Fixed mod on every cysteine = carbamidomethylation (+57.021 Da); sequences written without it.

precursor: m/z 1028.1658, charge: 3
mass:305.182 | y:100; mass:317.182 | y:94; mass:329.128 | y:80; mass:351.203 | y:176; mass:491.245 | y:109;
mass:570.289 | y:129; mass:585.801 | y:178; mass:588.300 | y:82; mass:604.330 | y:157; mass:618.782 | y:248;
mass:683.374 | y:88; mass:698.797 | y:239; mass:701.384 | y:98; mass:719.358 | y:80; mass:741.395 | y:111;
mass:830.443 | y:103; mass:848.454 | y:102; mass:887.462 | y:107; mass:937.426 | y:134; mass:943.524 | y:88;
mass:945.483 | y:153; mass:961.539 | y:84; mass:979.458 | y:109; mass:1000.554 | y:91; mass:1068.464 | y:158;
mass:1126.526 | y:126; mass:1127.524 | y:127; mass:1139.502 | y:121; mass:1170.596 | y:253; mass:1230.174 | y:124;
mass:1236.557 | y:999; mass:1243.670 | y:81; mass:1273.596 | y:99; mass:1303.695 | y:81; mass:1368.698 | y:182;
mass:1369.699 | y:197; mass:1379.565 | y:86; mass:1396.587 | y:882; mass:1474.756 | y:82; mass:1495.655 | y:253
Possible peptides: {"SSGIGSVLFIENVGNLVCPAMW[Dioxidation]DLGESAK": "strong"}
Elemental formula: C134H212N34O45S2
Calculated mass: 3081.4787 Da
Mass error: -1.0 ppm
Explained intensity: 67%
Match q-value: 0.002
From protein: Hydrogenase maturation factor HypB (hypB, P31902)
Position in protein: 214-242
Species: Cupriavidus necator
Order not fixed by the main ion series: S1-V7, E11-V13, G14-N15, G25-E26, S27-K29
Identified fragments:
mass:305.182 | y:100 | ion:y3; mass:317.182 | y:94 | ion:unknown; mass:329.128 | y:80 | ion:internal-CPA; mass:351.203 | y:176 | ion:unknown; mass:491.245 | y:109 | ion:y5;
mass:570.289 | y:129 | ion:b7-H2O; mass:585.801 | y:178 | ion:unknown; mass:588.300 | y:82 | ion:b7; mass:604.330 | y:157 | ion:y6; mass:618.782 | y:248 | ion:y11 2+;
mass:683.374 | y:88 | ion:b8-H2O; mass:698.797 | y:239 | ion:y12 2+; mass:701.384 | y:98 | ion:b8; mass:719.358 | y:80 | ion:y7; mass:741.395 | y:111 | ion:unknown;
mass:830.443 | y:103 | ion:b9-H2O; mass:848.454 | y:102 | ion:b9; mass:887.462 | y:107 | ion:unknown; mass:937.426 | y:134 | ion:y8; mass:943.524 | y:88 | ion:b10-H2O;
mass:945.483 | y:153 | ion:unknown; mass:961.539 | y:84 | ion:b10; mass:979.458 | y:109 | ion:unknown; mass:1000.554 | y:91 | ion:unknown; mass:1068.464 | y:158 | ion:y9;
mass:1126.526 | y:126 | ion:unknown; mass:1127.524 | y:127 | ion:unknown; mass:1139.502 | y:121 | ion:y10; mass:1170.596 | y:253 | ion:unknown; mass:1230.174 | y:124 | ion:unknown;
mass:1236.557 | y:999 | ion:y11; mass:1243.670 | y:81 | ion:unknown; mass:1273.596 | y:99 | ion:unknown; mass:1303.695 | y:81 | ion:b13; mass:1368.698 | y:182 | ion:unknown;
mass:1369.699 | y:197 | ion:unknown; mass:1379.565 | y:86 | ion:y12-NH3; mass:1396.587 | y:882 | ion:y12; mass:1474.756 | y:82 | ion:b15; mass:1495.655 | y:253 | ion:y13

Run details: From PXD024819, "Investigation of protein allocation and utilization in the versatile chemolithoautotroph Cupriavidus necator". Sample source (organism): Cupriavidus necator H16. The sample: strain: H16 (DSM 428); genome: GCA_000009285.2; material: whole cells; setting: chemostat steady state; medium: minimal medium, ammonium limitation (fructose carbon source); dilution rate: 0.20 per hour. Digested with trypsin. Acquisition: HCD on Q Exactive HF.